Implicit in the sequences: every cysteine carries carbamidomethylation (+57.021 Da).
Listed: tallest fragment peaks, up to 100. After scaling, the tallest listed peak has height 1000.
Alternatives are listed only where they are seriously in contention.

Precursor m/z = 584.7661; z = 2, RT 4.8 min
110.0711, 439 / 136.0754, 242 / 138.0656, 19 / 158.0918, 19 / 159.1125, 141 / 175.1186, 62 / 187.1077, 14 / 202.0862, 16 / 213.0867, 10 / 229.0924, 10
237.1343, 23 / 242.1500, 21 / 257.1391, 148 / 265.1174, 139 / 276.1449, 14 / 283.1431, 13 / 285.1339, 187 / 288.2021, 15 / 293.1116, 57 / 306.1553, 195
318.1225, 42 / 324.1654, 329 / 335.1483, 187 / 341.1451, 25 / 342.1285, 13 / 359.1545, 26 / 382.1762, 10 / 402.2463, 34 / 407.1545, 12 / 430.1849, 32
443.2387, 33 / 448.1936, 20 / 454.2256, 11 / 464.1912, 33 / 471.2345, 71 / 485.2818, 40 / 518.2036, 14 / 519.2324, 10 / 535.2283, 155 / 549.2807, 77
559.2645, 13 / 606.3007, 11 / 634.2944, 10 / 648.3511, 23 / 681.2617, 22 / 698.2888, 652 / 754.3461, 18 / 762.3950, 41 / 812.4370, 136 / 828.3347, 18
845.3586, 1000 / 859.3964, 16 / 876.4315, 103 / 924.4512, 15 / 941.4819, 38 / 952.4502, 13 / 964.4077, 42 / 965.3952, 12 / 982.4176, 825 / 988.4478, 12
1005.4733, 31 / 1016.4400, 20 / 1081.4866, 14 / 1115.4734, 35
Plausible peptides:
1. SVHFYAECR | 0.99
Modified residues: only the fixed ones; Formula: C51H73N15O15S; Error: +3.9 ppm; Intensity explained: 82%; Bonds covered: 8 of 8; Observed mass: 1167.518 Da; Order not fixed by the main ion series: none
Peak assignments:
- 845.3586: y6
- 982.4176: y7
- 698.2888: y5
- 110.0711: immonium H
- 324.1654: b3
- 136.0754: immonium Y
- 306.1553: b3-H2O
- 285.1339: int. HF
- 335.1483: y2
- 535.2283: y4
- 257.1391: int. HF-CO
- 159.1125: a2
- 471.2345: b4
- 175.1186: y1
- 964.4077: y7-H2O
- 318.1225: y2-NH3
- 464.1912: y3
- 443.2387: a4
- 237.1343: int. VH
- 681.2617: y5-NH3
- 448.1936: int. HFY
- 158.0918: y1-NH3
- 828.3347: y6-NH3
- 518.2036: y4-NH3
- 1081.4866: y8
- 187.1077: b2
- 965.3952: y7-NH3
- 606.3007: a5
- 519.2324: int. HFYA
- 382.1762: int. FYA
- 634.2944: b5

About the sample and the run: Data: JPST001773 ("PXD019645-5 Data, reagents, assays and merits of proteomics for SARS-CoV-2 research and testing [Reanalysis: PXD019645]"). The peptides come from proteins digested with trypsin. Mass spectrometer: Orbitrap Fusion Lumos.